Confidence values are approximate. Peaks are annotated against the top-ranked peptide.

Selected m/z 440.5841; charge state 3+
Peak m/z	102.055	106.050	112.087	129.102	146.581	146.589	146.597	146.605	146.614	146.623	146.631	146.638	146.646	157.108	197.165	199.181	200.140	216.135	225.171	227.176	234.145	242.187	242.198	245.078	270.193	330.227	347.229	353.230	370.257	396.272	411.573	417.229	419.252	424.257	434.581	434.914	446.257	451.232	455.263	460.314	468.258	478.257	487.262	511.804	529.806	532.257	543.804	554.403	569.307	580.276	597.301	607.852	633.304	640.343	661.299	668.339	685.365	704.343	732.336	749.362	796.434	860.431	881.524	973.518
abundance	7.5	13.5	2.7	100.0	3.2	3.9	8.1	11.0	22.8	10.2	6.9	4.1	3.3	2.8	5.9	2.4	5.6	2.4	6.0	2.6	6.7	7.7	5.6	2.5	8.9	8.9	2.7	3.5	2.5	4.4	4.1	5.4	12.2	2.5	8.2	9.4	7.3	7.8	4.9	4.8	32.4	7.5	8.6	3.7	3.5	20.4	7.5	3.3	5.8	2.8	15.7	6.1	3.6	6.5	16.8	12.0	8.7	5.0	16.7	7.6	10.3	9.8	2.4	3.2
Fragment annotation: 106.050 = y(1), 234.145 = y(2), 347.229 = y(3), 460.314 = y(4), 330.227 = y(6)(2+), 270.193 = b(2), 417.229 = b(3), 532.257 = b(4), 661.299 = b(5), 732.336 = b(6), 860.431 = b(7), 973.518 = b(8), 487.262 = b(8)(2+), 543.804 = b(9)(2+), 607.852 = b(10)(2+), 216.135 = y(2)-H2O, 353.230 = b(3)-CH4SO, 468.258 = b(4)-CH4SO, 597.301 = b(5)-CH4SO, 668.339 = b(6)-CH4SO, 796.434 = b(7)-CH4SO, 478.257 = b(8)-H2O(2+), 242.198 = a(2), 633.304 = a(5), 704.343 = a(6), 419.252 = parent-CH4SO(3+), 434.581 = parent-H2O(3+), 434.914 = parent-NH3(3+), 102.055 = Imm-E, 112.087 = Imm-R-NH3
Best match: RLM(+15.99)DEAKILKS (confidence 99%)
PTMs: oxidation on M3 | Chemical formula: C56H102N16O18S | Explained intensity: 49% | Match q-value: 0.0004 | Protein: Lymphokine-activated killer T-cell-originated protein kinase (PBK, Q96KB5) | Protein's organism: Homo sapiens | Residues whose order the peaks leave open: R1-L2

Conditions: Derived from Homo sapiens. Recorded for this sample: run type: fraction series; strain: SK-N-MC expressing HLA-A*02:01; material: cells; health: Ewing sarcoma; treatment: interferon gamma; dose: 100 IU/mL; time: 24 h; extract: HLA class I peptides (bb7.2 immunoprecipitation); fraction: 7. The analysis was done without digesting the sample with a protease. Recorded with HCD fragmentation (instrument: Orbitrap Fusion).